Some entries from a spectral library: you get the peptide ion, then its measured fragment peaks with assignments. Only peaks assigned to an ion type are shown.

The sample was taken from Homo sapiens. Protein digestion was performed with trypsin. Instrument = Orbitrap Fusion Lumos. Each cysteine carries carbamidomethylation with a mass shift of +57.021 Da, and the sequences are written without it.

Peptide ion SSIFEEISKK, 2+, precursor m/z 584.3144
120.0802 19 imm. F
129.1015 24 y1-H2O
147.1120 16 y1
175.0708 17 b2
270.1444 28 b3-H2O
362.2392 11 y3
475.3213 9 y4
497.2869 16 y8²⁺
540.7965 10 y9²⁺
604.3651 15 y5
733.4084 35 y6
880.4749 100 y7
993.5606 21 y8
Match probability: 99%